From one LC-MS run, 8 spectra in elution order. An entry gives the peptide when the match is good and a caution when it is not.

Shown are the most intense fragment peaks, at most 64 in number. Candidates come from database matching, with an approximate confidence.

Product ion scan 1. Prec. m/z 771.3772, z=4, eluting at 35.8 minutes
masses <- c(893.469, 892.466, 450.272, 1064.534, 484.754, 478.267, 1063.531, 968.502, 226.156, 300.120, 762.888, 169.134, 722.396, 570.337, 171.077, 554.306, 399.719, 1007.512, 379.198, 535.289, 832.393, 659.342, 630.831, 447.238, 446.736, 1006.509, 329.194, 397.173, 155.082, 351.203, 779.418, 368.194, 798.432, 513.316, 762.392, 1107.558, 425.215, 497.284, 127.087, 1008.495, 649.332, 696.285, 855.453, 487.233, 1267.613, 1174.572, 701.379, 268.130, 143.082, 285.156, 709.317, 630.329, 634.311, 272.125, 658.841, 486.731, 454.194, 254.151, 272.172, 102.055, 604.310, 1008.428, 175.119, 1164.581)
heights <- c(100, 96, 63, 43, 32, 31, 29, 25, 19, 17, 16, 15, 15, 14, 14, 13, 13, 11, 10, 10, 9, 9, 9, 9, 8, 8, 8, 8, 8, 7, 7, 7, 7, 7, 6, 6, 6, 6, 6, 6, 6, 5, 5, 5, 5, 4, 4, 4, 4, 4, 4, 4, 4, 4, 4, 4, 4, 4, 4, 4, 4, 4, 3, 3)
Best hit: GPQGLQGQQGGVGPTGPP(ox)GEP(ox)GEP(ox)GPMGPIGAR (35%)
Fragment ions: 102.055 -> imm E, 127.087 -> a2, 155.082 -> b2, 175.119 -> y1, 399.719 -> y8²⁺, 484.754 -> y10²⁺, 513.316 -> y5, 570.337 -> y6, 634.311 -> y13²⁺, 701.379 -> y7, 798.432 -> y8, 832.393 -> y17²⁺, 855.453 -> y9, 968.502 -> y10, 1008.495 -> b11, 1107.558 -> b12, 1164.581 -> b13, 1267.613 -> y13

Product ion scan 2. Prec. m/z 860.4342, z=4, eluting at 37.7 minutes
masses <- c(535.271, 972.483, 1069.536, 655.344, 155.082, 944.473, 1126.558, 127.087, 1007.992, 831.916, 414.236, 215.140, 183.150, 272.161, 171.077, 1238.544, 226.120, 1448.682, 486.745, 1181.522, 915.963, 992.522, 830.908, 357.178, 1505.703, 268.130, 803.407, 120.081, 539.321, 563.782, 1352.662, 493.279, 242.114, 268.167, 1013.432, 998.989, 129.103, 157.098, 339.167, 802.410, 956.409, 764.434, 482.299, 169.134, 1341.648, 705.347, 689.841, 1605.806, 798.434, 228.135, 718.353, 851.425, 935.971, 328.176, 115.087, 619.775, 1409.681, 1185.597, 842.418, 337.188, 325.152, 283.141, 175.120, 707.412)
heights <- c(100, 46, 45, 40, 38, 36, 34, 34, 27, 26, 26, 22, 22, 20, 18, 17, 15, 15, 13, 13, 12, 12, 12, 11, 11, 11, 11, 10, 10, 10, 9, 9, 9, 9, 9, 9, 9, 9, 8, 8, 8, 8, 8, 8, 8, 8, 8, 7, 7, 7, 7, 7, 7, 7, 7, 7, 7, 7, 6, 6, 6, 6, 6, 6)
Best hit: VGAP(ox)GPAGARGSDGSVGPVGPAGPIGSAGPP(ox)GFP(ox)GAP(ox)GPK (30%)
Fragment ions: 120.081 -> imm F, 127.087 -> int(GP-CO), 129.103 -> a2, 155.082 -> int(GP), 157.098 -> b2, 171.077 -> int(P(ox)G), 226.120 -> int(GPA), 228.135 -> b3, 242.114 -> int(GAP(ox)), 268.130 -> int(P(ox)GP), 268.167 -> int(GPI), 283.141 -> int(GPAG), 325.152 -> int(GPP(ox)G), 328.176 -> y7²⁺, 339.167 -> int(AP(ox)GP), 414.236 -> y4, 486.745 -> y10²⁺, 493.279 -> int(PAGPIG), 535.271 -> y11²⁺, 563.782 -> y12²⁺, 655.344 -> y7, 705.347 -> b17²⁺, 802.410 -> y8, 803.407 -> b19²⁺, 831.916 -> b20²⁺, 915.963 -> b22²⁺, 944.473 -> b23²⁺, 972.483 -> y10, 1069.536 -> y11, 1126.558 -> y12, 1185.597 -> b29²⁺, 1341.648 -> y15, 1352.662 -> b16, 1409.681 -> b17, 1605.806 -> b19

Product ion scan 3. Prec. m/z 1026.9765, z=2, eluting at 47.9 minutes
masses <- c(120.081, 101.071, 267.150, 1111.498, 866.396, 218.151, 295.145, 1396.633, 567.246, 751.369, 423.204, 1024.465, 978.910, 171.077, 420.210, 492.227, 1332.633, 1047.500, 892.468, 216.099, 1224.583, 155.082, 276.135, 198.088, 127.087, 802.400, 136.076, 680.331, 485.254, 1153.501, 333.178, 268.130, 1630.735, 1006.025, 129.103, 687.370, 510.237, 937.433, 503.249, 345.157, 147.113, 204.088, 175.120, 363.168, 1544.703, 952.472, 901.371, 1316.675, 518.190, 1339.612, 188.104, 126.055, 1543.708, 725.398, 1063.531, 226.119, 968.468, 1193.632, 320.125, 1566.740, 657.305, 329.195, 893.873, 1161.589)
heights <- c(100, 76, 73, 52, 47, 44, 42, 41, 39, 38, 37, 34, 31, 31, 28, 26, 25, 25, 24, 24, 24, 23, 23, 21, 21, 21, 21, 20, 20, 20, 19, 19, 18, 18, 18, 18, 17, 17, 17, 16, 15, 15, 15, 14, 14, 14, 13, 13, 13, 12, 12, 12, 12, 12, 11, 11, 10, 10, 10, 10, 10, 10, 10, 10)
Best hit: FFQSFGDLSSADAIM(ox)SN(deam)AK (90%)
Modifications: oxidation on M15 and deamidation on N17
Fragment ions: 101.071 -> imm Q, 120.081 -> imm F, 129.103 -> y1-H2O, 147.113 -> y1, 188.104 -> int(QS-CO), 198.088 -> int(QS-H2O), 216.099 -> int(QS), 218.151 -> y2, 267.150 -> a2, 276.135 -> int(FQ), 295.145 -> b2, 320.125 -> int(FGD), 333.178 -> y3, 345.157 -> int(FQS-H2O), 363.168 -> int(FQS), 420.210 -> y4, 423.204 -> b3, 492.227 -> b4-H2O, 503.249 -> y5-CH4SO, 510.237 -> b4, 567.246 -> y5, 657.305 -> b5, 680.331 -> y6, 687.370 -> y7-CH4SO, 751.369 -> y7, 802.400 -> y8-CH4SO, 866.396 -> y8, 937.433 -> y9, 1024.465 -> y10, 1047.500 -> y11-CH4SO, 1111.498 -> y11, 1224.583 -> y12, 1332.633 -> y14-CH4SO, 1339.612 -> y13, 1396.633 -> y14, 1543.708 -> y15, 1544.703 -> y15 M+1, 1566.740 -> y16-CH4SO, 1630.735 -> y16

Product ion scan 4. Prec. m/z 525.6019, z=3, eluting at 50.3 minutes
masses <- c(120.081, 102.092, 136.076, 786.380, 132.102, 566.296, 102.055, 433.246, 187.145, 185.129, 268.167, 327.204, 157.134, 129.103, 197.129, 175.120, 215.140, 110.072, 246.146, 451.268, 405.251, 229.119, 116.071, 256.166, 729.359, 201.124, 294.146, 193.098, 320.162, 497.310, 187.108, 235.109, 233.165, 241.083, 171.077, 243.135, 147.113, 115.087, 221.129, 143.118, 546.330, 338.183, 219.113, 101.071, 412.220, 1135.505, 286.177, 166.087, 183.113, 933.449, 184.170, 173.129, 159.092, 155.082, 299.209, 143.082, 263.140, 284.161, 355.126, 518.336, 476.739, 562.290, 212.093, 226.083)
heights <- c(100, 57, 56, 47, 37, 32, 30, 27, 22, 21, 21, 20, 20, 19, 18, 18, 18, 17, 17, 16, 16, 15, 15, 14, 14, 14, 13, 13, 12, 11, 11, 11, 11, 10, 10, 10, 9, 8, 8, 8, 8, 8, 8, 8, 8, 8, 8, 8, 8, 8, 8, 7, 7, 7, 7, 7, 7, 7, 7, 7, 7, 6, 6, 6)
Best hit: LAAAISN(deam)FGYDLYR (95%)
Modifications: deamidation on N7
Fragment ions: 120.081 -> imm F, 136.076 -> imm Y, 157.134 -> a2, 175.120 -> y1, 185.129 -> b2, 256.166 -> b3, 299.209 -> a4, 327.204 -> b4, 338.183 -> y2, 451.268 -> y3, 566.296 -> y4, 729.359 -> y5, 786.380 -> y6, 933.449 -> y7, 1135.505 -> y9

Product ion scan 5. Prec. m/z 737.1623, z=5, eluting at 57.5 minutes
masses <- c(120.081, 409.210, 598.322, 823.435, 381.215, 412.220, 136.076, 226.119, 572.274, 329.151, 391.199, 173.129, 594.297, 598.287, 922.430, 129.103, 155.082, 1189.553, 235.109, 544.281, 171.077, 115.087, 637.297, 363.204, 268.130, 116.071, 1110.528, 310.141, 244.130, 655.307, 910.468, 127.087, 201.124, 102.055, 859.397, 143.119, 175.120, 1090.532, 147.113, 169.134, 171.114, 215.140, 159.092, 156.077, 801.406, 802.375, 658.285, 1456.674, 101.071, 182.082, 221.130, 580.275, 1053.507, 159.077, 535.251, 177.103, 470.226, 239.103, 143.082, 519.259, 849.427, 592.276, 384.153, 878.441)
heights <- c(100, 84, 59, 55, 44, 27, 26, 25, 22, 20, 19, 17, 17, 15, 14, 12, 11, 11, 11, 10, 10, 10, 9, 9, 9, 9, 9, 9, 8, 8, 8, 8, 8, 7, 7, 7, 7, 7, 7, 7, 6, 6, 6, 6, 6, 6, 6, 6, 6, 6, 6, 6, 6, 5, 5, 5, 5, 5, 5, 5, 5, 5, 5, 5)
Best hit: TGDAGPVGPP(ox)GPP(ox)GP(ox)PGPPGPPSGGFDFSFLPQPPQEK (15%); TGDAGPVGPP(ox)GP(ox)PGPP(ox)GPPGPPSGGFDFSFLPQPPQEK (15%)
Fragment ions (top candidate): 101.071 -> imm Q, 102.055 -> imm E, 120.081 -> imm F, 129.103 -> y1-H2O, 147.113 -> y1, 159.077 -> b2, 226.119 -> int(AGP), 268.130 -> int(GPP(ox)), 384.153 -> b5-H2O, 412.220 -> y7²⁺, 519.259 -> int(P(ox)PGPPG), 535.251 -> int(PP(ox)GPP(ox)G), 580.275 -> b7-H2O, 598.287 -> b7, 598.322 -> y5, 637.297 -> b8-H2O, 655.307 -> b8, 823.435 -> y7, 922.430 -> b11, 1189.553 -> b14, 1456.674 -> b17

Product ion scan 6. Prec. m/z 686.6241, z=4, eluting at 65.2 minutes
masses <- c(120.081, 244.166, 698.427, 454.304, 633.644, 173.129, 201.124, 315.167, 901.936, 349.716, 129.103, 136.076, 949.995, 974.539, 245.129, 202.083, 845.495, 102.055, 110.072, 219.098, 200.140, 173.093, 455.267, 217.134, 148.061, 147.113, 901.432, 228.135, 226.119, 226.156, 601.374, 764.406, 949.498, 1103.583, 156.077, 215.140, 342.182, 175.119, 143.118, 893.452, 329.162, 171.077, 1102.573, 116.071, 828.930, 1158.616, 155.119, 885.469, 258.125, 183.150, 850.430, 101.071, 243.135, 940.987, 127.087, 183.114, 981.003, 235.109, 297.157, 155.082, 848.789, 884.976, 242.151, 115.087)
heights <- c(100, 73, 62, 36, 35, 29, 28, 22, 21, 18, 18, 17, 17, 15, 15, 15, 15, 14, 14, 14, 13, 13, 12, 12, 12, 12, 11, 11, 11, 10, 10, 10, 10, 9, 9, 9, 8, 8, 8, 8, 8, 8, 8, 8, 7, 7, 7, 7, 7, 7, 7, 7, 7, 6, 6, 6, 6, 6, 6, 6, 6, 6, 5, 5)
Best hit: LSNLLQLHLQ(deam)HNNLEEFPFPLPK isolated at M+1 (50%); LSNLLQ(deam)LHLQHNN(deam)LEEFPFPLPK (10%); LSNLLQ(deam)LHLQHN(deam)NLEEFPFPLPK (10%); LSNLLQ(deam)LHLQHNNLEEFPFPLPK isolated at M+1 (10%)
Fragment ions (top candidate): 101.071 -> imm Q, 102.055 -> imm E, 110.072 -> imm H, 120.081 -> imm F, 129.103 -> y1-H2O, 147.113 -> y1, 173.129 -> a2, 183.114 -> b2-H2O, 200.140 -> int(NL-CO), 201.124 -> b2, 202.083 -> int(SN), 215.140 -> int(LQ(deam)-CO), 217.134 -> int(FP-CO), 226.156 -> y2-H2O, 228.135 -> int(NL), 242.151 -> int(LQ), 243.135 -> int(LQ(deam)), 244.166 -> y2, 245.129 -> int(FP), 297.157 -> b3-H2O, 315.167 -> b3, 342.182 -> int(PFP), 349.716 -> y6²⁺, 454.304 -> y4, 455.267 -> int(PFPL), 601.374 -> y5, 698.427 -> y6, 845.495 -> y7, 884.976 -> b15²⁺, 940.987 -> b16-NH3²⁺, 949.498 -> b16²⁺, 949.995 -> b16²⁺ M+1, 974.539 -> y8, 981.003 -> y16²⁺, 1103.583 -> y9

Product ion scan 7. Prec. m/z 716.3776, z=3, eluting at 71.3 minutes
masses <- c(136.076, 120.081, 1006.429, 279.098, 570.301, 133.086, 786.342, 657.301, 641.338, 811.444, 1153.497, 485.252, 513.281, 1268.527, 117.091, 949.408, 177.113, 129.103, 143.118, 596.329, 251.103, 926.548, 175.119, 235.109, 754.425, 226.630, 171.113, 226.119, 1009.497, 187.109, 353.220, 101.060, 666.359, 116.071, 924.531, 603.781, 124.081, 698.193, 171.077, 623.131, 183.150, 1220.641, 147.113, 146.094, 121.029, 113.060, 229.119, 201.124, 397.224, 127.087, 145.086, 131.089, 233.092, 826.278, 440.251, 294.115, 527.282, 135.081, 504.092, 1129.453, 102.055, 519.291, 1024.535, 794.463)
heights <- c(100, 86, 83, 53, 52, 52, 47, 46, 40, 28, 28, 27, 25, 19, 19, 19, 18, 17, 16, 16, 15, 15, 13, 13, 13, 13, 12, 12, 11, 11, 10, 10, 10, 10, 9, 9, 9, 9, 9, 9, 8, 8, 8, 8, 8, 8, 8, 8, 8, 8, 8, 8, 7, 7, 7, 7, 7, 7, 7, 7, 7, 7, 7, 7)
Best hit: GLP(ox)GVSGSVGEP(ox)GPLGIAGPP(ox)GAR (50%); GLP(ox)GVSGSVGEPGP(ox)LGIAGPP(ox)GAR (20%)
Fragment ions (top candidate): 102.055 -> imm E, 143.118 -> a2, 171.113 -> b2, 175.119 -> y1, 226.119 -> int(AGP), 440.251 -> b5, 513.281 -> y5, 527.282 -> b6, 570.301 -> y6, 596.329 -> y13²⁺, 641.338 -> y7, 754.425 -> y8, 811.444 -> y9, 924.531 -> y10

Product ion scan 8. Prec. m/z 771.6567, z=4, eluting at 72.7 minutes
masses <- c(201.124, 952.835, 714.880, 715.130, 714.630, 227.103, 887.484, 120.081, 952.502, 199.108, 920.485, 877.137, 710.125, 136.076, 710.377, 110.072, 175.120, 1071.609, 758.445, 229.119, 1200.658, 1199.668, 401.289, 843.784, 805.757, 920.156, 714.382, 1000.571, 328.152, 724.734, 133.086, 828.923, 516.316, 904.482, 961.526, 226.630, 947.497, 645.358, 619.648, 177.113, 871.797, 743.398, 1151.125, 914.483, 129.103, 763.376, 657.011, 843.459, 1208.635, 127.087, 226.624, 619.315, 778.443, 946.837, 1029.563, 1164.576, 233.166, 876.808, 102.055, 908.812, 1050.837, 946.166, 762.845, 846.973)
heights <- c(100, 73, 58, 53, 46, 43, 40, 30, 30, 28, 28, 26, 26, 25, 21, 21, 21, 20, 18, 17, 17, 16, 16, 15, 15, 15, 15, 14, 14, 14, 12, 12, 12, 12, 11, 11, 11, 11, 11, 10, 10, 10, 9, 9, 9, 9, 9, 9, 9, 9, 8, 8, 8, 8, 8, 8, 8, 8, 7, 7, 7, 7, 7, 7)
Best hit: DLPETLN(deam)ELHLDHN(deam)KIQAIELEDLLR (50%); DLPETLN(deam)ELHLDHNKIQ(deam)AIELEDLLR (20%); DLPETLNELHLDHN(deam)KIQAIELEDLLR isolated at M+1 (15%)
Fragment ions (top candidate): 102.055 -> imm E, 110.072 -> imm H, 175.120 -> y1, 201.124 -> a2, 229.119 -> b2, 328.152 -> int(PET), 401.289 -> y3, 516.316 -> y4, 645.358 -> y5, 714.630 -> y24⁴⁺, 714.880 -> y24⁴⁺ M+1, 715.130 -> y24⁴⁺ M+2, 758.445 -> y6, 778.443 -> y13²⁺, 805.757 -> y20³⁺, 843.459 -> y21³⁺, 846.973 -> y14²⁺, 877.137 -> y22³⁺, 887.484 -> y7, 904.482 -> y15²⁺, 920.156 -> y23³⁺, 920.485 -> y23³⁺ M+1, 952.502 -> y24³⁺, 952.835 -> y24³⁺ M+1, 1000.571 -> y8, 1029.563 -> y17²⁺, 1071.609 -> y9, 1199.668 -> y10

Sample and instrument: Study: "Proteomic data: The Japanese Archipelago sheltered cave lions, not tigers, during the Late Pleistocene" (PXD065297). Experimental condition: organism: Panthera tigris; material: bone; setting: modern museum specimen; extract: ammonium bicarbonate extraction, trypsin digestion. Digestion was done with trypsin. The fragmentation method was HCD, and the measurements were made on Orbitrap Exploris 480.